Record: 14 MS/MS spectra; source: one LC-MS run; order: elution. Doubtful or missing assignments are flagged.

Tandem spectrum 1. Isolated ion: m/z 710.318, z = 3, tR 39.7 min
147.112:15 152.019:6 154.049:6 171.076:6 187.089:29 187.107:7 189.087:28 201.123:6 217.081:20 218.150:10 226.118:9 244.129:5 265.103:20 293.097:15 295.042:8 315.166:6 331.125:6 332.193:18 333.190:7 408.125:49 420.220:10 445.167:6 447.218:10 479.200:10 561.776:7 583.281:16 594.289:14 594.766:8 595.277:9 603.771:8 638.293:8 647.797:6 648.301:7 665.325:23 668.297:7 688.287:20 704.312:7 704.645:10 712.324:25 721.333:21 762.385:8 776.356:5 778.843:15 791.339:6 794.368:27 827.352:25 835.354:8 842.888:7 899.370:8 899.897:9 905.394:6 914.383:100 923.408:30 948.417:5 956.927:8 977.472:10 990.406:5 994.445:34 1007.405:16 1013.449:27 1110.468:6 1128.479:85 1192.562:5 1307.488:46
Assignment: no reliable match

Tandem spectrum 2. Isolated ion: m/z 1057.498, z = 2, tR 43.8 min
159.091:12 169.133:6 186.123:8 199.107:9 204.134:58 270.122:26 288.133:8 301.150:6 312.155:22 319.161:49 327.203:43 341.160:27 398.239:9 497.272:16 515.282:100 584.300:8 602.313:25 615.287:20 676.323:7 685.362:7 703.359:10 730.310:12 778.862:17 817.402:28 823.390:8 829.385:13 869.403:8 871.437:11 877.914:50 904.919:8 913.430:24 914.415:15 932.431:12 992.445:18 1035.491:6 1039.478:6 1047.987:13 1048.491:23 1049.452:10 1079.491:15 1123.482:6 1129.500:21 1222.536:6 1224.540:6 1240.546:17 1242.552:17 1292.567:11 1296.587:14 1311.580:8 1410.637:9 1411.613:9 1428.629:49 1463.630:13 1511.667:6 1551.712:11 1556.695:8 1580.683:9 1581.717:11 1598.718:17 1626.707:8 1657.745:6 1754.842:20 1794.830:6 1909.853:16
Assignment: WTAPTKGEYFDNTSPVDGK picked at isotope +1
Reliability: 99%
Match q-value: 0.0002
Annotation: 515.282: y5 | 204.134: y2 | 877.914: y16++ | 319.161: y3 | 1428.629: y13 | 327.203: internal PTK | 817.402: y8 | 341.160: b3-H2O | 270.122: b2-H2O | 602.313: y6 | 913.430: y17++ | 1048.491: parent-NH3++ | 312.155: internal PVD | 1598.718: b14 | 1242.552: y11 | 778.862: y14++ | 1909.853: b17 | 497.272: y5-H2O | 1079.491: y10 | 914.415: y9-H2O | 1296.587: b11 | 829.385: y15++ | 1047.987: parent-H2O++ | 932.431: y9 | 159.091: imm W | 871.437: b8 | 703.359: y7 | 1410.637: b12 | 199.107: internal PT | 1411.613: y13-NH3 | 398.239: internal APTK | 1580.683: b14-H2O | 288.133: b2 | 869.403: y16-NH3++ | 904.919: y17-NH3++ | 186.123: y2-H2O | 584.300: y6-H2O | 685.362: b6 | 1794.830: b16 | 1511.667: b13 | 301.150: y3-H2O | 1224.540: y11-H2O

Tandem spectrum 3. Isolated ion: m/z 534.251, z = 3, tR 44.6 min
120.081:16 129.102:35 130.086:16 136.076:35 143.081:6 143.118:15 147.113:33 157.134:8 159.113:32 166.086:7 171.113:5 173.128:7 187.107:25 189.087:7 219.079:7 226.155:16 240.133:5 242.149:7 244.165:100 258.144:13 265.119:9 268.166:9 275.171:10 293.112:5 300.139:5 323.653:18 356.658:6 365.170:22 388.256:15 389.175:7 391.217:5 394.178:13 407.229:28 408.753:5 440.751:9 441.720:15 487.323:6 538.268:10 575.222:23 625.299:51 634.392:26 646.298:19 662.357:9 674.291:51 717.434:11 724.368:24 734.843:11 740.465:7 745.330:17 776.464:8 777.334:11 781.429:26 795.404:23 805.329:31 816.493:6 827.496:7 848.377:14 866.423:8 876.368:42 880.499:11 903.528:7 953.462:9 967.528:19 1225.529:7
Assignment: MGDRDVMAVSMYPK picked at isotope +1
Reliability: 99%
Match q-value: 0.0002
Annotation: 244.165: y2 | 625.299: y5 | 674.291: b6 | 876.368: b8 | 129.102: y1-H2O | 136.076: imm Y | 147.113: y1 | 159.113: internal VS-CO | 805.329: b7 | 407.229: y3 | 187.107: internal VS | 724.368: y6 | 575.222: b5 | 795.404: y7 | 646.298: a6 | 130.086: y1-NH3 | 226.155: y2-H2O | 143.118: internal AV-CO | 848.377: a8 | 258.144: internal AVS | 734.843: y13++ | 777.334: a7 | 538.268: y4 | 219.079: internal SM | 240.133: internal AVS-H2O | 171.113: internal AV

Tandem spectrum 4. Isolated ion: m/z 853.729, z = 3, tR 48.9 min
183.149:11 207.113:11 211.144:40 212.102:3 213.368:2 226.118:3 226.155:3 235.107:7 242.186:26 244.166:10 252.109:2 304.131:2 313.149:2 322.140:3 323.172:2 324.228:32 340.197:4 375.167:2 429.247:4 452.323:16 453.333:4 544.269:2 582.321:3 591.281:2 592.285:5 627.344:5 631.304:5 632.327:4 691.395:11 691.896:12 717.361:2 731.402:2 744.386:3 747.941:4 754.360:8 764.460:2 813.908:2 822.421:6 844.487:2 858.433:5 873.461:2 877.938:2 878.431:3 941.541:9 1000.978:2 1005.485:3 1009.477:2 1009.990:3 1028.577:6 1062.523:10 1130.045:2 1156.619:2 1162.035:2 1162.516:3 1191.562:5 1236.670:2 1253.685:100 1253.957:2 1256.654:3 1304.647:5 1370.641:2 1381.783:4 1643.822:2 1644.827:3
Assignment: YASAM[Oxidation]NMEPNKLEGFNLSDNAPK picked at isotope +2
Reliability: 80%
Competing matches: YASAMNM[Oxidation]EPNKLEGFNLSDNAPK picked at isotope +2, 20%
Annotation (top candidate): 207.113: a2 | 244.166: y2 | 1062.523: y10 | 235.107: b2 | 822.421: y15++ | 1191.562: y11 | 631.304: y6 | 1304.647: y12 | 858.433: y8 | 429.247: y4 | 340.197: internal PNK | 322.140: b3 | 1644.827: y15 isotope | 1005.485: y9 | 878.431: y16-NH3++ | 744.386: y7 | 226.155: y2-H2O | 582.321: internal PNKLE | 1130.045: y21-CH4SO++ | 1162.035: y21++ | 1643.822: y15 | 304.131: b3-H2O | 544.269: y5 | 1009.477: y18++ | 813.908: y15-NH3++ | 375.167: b4-H2O | 1000.978: y18-NH3++ | 877.938: y16-H2O++

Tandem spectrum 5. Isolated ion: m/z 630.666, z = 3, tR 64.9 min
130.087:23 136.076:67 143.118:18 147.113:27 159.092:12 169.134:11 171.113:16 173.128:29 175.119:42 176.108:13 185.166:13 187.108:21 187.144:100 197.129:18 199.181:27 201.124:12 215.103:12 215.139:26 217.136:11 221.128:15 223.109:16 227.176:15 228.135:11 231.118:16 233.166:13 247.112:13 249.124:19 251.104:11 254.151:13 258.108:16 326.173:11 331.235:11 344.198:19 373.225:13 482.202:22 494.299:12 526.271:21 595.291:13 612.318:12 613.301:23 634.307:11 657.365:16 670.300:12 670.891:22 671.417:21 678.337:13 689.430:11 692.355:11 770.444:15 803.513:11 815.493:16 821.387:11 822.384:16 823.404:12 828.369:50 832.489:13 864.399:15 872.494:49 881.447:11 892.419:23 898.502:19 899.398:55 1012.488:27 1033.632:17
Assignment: QHDTPLEAVQLYYALK picked at isotope +1
Reliability: 99%
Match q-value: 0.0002
Annotation: 136.076: imm Y | 147.113: y1 | 130.087: y1-NH3 | 892.419: b8 | 482.202: b4 | 898.502: y7 | 822.384: b7 isotope | 657.365: y5 | 770.444: y6 | 494.299: y4 | 821.387: b7 | 331.235: y3

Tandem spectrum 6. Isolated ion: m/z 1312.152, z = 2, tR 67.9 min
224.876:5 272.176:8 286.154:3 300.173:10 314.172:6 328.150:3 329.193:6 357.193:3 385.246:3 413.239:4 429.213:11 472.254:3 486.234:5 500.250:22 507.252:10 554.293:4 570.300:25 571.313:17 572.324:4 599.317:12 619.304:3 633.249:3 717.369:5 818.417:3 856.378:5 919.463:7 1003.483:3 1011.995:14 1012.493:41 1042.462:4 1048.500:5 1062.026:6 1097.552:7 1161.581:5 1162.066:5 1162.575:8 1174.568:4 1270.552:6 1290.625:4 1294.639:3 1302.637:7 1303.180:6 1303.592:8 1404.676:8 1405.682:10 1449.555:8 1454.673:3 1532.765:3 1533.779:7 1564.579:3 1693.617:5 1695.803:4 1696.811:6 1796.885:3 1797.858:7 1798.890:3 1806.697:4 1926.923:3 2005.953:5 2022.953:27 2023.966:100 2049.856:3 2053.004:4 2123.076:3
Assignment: WLEAVPETYKN[Deamidated]EIETTFPGSPGR picked at isotope +1
Reliability: 90%
Annotation: 2023.966: y18 | 1012.493: y18++ | 570.300: y6 | 500.250: b4 | 599.317: b5 | 429.213: b3 | 300.173: b2 | 1405.682: y13 | 1162.575: y21++ isotope | 272.176: a2 | 919.463: y9 | 1097.552: y20++ | 1533.779: y14 | 1302.637: parent-H2O++ | 1797.858: y16 | 1696.811: y15 | 314.172: internal LEA | 329.193: y3 | 1062.026: y19++ | 1162.066: y21++ | 1161.581: y11 | 717.369: y7 | 2005.953: y18-H2O | 1048.500: y10 | 413.239: internal LEAV | 2053.004: b17 | 1290.625: y12 | 818.417: y8 | 472.254: a4 | 1003.483: y18-H2O++ | 1926.923: y17 | 328.150: internal PET

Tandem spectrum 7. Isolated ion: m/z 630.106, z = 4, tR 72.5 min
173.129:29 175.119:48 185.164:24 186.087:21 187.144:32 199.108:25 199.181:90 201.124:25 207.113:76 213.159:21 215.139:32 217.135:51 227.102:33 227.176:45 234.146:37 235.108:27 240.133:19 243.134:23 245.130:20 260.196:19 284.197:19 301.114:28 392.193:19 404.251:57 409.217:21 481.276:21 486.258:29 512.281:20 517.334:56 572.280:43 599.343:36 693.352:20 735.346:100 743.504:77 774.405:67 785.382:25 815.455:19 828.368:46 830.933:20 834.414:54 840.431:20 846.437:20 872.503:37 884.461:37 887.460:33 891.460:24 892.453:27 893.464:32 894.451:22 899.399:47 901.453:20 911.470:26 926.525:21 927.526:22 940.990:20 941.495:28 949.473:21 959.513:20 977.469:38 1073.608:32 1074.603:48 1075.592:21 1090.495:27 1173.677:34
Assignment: IEKDIPFFLKDSNPEILIGISK picked at isotope +1
Reliability: 90%
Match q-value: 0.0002
Annotation: 743.504: y7 | 774.405: b13++ | 404.251: y4 | 517.334: y5 | 234.146: y2 | 599.343: b5 | 887.460: b15++ | 1073.608: y19++ | 215.139: a2 | 486.258: b4 | 243.134: b2 | 284.197: internal LIG

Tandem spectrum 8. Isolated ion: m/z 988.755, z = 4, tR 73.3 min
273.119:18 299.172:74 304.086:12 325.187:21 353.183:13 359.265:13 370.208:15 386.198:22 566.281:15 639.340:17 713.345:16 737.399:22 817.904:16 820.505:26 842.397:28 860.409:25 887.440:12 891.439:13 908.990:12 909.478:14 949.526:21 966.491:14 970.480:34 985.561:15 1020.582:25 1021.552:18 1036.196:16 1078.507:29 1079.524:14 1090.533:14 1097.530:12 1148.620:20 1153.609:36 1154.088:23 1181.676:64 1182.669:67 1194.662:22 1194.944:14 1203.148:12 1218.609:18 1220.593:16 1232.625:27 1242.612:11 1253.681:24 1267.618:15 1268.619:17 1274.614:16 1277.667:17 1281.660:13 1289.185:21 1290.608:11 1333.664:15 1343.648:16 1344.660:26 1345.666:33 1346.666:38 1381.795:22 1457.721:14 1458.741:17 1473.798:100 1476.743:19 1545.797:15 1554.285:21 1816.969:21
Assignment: LNAATEM[Oxidation]LPLSMTHWGNIHPFVPVEQAEGYQIVLK picked at isotope +2
Reliability: 70%
Competing matches: LNAATEM[Oxidation]LPLSMTHWGN[Deamidated]IHPFVPVEQAEGYQIVLK picked at isotope +1, 20%
Annotation (top candidate): 1473.798: y13 | 299.172: b3 | 842.397: b8-H2O | 820.505: y7 | 860.409: b8 | 1020.582: y9 | 737.399: y13++ | 949.526: y8 | 1816.969: y16 | 1148.620: y10 | 639.340: y11++ | 1277.667: y11 | 1268.619: b34+++ | 1545.797: y27++ | 370.208: b4 | 353.183: b4-NH3 | 359.265: y3 | 908.990: y16++

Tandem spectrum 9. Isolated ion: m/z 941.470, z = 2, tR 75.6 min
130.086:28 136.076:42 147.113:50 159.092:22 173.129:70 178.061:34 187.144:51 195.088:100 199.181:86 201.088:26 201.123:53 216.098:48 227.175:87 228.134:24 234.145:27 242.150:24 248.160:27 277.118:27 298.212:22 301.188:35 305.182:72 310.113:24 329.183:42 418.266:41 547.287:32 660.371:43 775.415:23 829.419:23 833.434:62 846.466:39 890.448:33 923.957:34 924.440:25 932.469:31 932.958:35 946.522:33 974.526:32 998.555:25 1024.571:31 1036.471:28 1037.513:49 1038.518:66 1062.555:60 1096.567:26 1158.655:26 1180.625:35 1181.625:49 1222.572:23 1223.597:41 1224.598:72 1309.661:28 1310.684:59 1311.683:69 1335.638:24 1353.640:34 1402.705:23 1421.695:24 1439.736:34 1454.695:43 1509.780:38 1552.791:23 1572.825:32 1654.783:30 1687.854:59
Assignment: GHN[Deamidated]GLEDALQSVLNQASK
Reliability: 99%
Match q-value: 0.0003
Annotation: 195.088: b2 | 305.182: y3 | 1687.854: y16 | 147.113: y1 | 660.371: y6 | 329.183: internal LQS | 846.466: y8 | 932.958: parent-NH3++ | 1572.825: y15 | 974.526: y9 | 547.287: y5 | 932.469: parent-H2O++ | 130.086: y1-NH3 | 1036.471: b10 | 234.145: y2 | 1158.655: y11 | 310.113: b3 | 1222.572: b12 | 1402.705: y13

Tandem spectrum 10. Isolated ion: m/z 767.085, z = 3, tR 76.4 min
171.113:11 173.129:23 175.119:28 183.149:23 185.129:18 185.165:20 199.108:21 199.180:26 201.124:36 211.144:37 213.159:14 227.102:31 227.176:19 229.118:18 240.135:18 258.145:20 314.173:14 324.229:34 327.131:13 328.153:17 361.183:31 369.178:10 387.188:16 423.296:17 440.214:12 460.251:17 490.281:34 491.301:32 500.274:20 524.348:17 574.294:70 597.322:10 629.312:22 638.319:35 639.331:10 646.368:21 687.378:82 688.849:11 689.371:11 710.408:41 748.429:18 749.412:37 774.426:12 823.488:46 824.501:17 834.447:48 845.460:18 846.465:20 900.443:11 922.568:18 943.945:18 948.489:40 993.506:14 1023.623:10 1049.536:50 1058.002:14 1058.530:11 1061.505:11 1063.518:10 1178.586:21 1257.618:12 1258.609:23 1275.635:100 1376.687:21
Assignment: LSGLEPLIVTPETNFINVGER picked at isotope +1
Reliability: 98%
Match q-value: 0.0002
Annotation: 1275.635: y11 | 687.378: y6 | 574.294: y5 | 1049.536: y9 | 834.447: y7 | 823.488: b8 | 710.408: b7 | 948.489: y8 | 211.144: internal PL | 201.124: b2 | 638.319: y11++ | 324.229: internal PLI | 227.102: internal EP | 361.183: y3 | 175.119: y1 | 199.180: internal LI-CO | 173.129: a2 | 183.149: internal PL-CO | 1258.609: y11-NH3 | 629.312: y11-H2O++ | 199.108: internal TP | 1178.586: y10 | 1376.687: y12 | 185.165: internal IV-CO | 258.145: b3 | 500.274: b5 | 227.176: internal LI | 922.568: b9 | 240.135: b3-H2O | 460.251: y4 | 524.348: internal PLIVT | 328.153: internal TPE | 423.296: internal PLIV | 387.188: internal SGLE | 213.159: internal IV | 1257.618: y11-H2O | 171.113: internal GL | 688.849: y12++ | 597.322: b6

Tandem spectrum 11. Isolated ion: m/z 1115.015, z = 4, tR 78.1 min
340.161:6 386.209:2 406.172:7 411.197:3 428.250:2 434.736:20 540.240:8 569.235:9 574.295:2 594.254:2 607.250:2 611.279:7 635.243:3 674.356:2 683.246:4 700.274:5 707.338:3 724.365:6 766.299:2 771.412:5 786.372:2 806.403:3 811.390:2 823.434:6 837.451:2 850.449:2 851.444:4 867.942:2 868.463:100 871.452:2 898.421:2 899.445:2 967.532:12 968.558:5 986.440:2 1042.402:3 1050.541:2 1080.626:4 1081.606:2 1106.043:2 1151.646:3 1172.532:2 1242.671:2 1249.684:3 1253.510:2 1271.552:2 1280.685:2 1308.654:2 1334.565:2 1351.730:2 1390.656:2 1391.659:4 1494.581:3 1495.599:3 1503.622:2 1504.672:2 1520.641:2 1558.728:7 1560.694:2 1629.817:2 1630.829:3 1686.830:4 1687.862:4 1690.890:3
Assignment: NYQYMPNMYESVGYETYGEADFLPNQAEALVPPANTVNR picked at isotope +1
Reliability: 90%
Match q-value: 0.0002
Annotation: 868.463: y8 | 434.736: y8++ | 967.532: y9 | 569.235: b4 | 540.240: internal PNQAE | 406.172: b3 | 611.279: internal PNQAEA | 340.161: internal PNQ | 700.274: b5 | 771.412: y7 | 1080.626: y10 | 683.246: b5-NH3 | 851.444: y8-NH3 | 1151.646: y11 | 1690.890: y16 | 1042.402: b8 | 411.197: internal PNQA | 1280.685: y12 | 850.449: y8-H2O | 386.209: y7++ | 674.356: y6 | 1351.730: y13

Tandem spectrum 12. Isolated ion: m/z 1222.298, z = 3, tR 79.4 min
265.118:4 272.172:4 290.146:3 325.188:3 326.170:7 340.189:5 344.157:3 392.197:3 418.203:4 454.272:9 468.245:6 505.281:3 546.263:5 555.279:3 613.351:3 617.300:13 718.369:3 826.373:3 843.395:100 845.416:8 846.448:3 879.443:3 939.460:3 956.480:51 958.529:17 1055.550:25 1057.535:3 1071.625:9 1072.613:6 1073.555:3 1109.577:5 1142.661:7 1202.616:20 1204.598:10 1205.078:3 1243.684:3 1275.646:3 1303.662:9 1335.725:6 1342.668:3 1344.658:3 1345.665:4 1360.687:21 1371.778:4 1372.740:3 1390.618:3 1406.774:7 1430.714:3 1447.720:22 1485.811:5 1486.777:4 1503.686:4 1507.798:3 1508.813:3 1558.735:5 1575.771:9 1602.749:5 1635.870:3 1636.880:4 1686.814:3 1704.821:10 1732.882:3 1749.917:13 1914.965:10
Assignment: TYPLDKPFFILATQNPIEQSGTFVLPEAQQDR picked at isotope +1
Reliability: 99%
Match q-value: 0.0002
Annotation: 843.395: y7 | 956.480: y8 | 1055.550: y9 | 1447.720: y13 | 1360.687: y12 | 1202.616: y10 | 1749.917: b15 | 617.300: y5 | 1914.965: y17 | 1704.821: y15 | 1575.771: y14 | 1303.662: y11 | 326.170: internal PLD | 1406.774: b12 | 1335.725: b11 | 468.245: internal PIEQ | 546.263: y4 | 1558.735: y14-NH3 | 340.189: internal PIE | 1109.577: b9 | 1636.880: b14 isotope | 265.118: b2 | 418.203: y3 | 1732.882: b15-NH3 | 555.279: internal PIEQS | 1635.870: b14 | 826.373: y7-NH3 | 344.157: b3-H2O | 392.197: internal PFF | 1686.814: y15-H2O | 505.281: internal PFFI | 325.188: internal NPI | 939.460: y8-NH3 | 718.369: b6 | 290.146: y2 | 1342.668: y12-H2O

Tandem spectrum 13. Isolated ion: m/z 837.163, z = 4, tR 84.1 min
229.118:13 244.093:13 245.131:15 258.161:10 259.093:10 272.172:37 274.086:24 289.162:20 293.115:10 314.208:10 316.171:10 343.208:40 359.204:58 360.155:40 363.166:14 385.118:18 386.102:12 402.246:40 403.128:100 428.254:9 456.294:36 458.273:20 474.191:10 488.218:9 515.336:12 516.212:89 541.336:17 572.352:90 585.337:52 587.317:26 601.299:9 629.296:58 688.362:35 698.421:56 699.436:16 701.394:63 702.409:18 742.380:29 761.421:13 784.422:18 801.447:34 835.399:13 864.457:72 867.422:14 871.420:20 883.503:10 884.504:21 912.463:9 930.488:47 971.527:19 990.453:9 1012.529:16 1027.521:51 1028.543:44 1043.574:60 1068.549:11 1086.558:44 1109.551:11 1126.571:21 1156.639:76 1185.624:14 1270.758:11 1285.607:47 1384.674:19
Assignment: TLVNLGADVENPFDIYAQVEEYYEGIINR picked at isotope +1
Reliability: 95%
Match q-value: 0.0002
Annotation: 572.352: y5 | 864.457: y7 | 701.394: y6 | 1027.521: y8 | 1285.607: y10 | 402.246: y3 | 360.155: internal PFD | 1126.571: b11 | 289.162: y2 | 1384.674: y11 | 784.422: b8 | 541.336: b5 | 1012.529: b10 | 363.166: internal YAQ | 244.093: internal GAD | 515.336: y4 | 1109.551: b11-NH3 | 314.208: b3 | 488.218: internal ENPF | 428.254: b4

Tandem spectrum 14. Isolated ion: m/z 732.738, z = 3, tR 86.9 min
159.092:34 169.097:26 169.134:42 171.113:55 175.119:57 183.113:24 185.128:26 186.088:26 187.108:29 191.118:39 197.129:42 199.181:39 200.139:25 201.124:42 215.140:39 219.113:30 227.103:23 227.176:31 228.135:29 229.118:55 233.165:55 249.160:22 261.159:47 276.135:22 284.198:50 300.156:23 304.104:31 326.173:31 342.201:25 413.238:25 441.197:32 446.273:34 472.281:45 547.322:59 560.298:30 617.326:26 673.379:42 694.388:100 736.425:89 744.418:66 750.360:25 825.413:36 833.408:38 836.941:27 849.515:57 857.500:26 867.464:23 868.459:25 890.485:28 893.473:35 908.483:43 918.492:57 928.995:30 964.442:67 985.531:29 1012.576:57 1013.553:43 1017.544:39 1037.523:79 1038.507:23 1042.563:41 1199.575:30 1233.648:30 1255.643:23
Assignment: VALITGVTGQDGAYLSEFLLK picked at isotope +1
Reliability: 90%
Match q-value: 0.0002
Annotation: 736.425: y6 | 1012.576: y8 | 849.515: y7 | 171.113: b2 | 284.198: b3

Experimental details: The sample analysed here came from Maribacter sp. MAR_2009_72. The sample: strain: MAR_2009_72 (DSM 29384); material: cells; medium: HaHa_100V with 0.3 g/L casamino acids; treatment: galactose; dose: 2 g/L; time: harvest at OD600 0.25. Protein cleavage by trypsin. Precursors were fragmented using HCD; instrument: Q Exactive HF.